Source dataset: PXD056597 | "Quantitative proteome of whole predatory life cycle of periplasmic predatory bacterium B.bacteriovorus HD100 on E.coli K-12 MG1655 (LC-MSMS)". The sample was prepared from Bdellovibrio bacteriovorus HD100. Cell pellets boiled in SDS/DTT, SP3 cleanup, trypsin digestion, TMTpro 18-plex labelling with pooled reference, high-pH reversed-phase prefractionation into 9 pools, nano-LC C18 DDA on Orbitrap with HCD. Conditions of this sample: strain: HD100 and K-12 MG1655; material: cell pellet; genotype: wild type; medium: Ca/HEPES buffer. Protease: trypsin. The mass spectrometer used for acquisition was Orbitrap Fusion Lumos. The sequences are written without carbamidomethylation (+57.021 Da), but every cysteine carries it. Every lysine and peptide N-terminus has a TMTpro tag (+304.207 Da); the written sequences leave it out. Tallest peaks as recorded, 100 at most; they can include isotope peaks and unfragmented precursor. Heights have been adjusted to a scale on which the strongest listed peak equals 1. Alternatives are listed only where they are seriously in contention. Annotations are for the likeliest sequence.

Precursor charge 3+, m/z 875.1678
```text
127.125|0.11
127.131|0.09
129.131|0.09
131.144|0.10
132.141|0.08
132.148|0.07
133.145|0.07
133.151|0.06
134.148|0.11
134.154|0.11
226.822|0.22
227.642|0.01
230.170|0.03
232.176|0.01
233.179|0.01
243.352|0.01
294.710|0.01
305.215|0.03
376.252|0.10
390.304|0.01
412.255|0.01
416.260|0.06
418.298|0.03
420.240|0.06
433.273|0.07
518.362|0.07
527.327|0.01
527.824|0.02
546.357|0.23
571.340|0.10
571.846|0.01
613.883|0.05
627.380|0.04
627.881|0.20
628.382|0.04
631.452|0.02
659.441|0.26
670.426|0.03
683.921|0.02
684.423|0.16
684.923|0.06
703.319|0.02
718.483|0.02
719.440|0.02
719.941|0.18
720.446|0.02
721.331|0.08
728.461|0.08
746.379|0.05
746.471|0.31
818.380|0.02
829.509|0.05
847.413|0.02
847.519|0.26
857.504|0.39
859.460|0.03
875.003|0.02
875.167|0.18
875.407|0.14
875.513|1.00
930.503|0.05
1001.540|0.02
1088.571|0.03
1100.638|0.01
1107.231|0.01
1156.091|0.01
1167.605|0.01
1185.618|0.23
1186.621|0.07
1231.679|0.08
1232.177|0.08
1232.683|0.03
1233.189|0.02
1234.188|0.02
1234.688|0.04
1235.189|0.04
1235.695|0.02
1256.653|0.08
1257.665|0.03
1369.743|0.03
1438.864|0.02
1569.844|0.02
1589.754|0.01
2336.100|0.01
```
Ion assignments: 1185.618 y12+ | 627.881 b6++ | 875.167 parent+++ | 719.941 b8++ | 684.423 b7++ | 134.154 reporter ion | 134.148 reporter ion | 127.125 reporter ion | 571.340 b5++ | 131.144 reporter ion | 127.131 reporter ion | 129.131 reporter ion | 132.141 reporter ion | 1256.653 y13+ | 132.148 reporter ion | 133.145 reporter ion | 1186.621 y12+ M+1 | 416.260 y3+ | 133.151 reporter ion | 684.923 b7++ M+1 | 930.503 y9+ | 746.379 y7+ | 628.382 b6++ M+1 | 305.215 tag ion | 1088.571 y11+ | 859.460 y8+ | 1369.743 y14+ | 1257.665 y13+ M+1 | 720.446 b8++ M+1 | 527.824 b4++ | 1438.864 b8+ | 1569.844 y16+ | 1001.540 y10+ | 1167.605 y12-H2O+ | 571.846 b5++ M+1
Suggested sequence: SKTESLLAPSAALSAGDIQR
Certainty: very high, 99%
Not ruled out: none found
PTMs: only the fixed ones
Calculated monoisotopic mass: 2622.4838 Da
Backbone bonds with an ion: 11 of 19
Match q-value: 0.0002
Order not shown by the fragments: S1-E4, S14-D17, I18-R20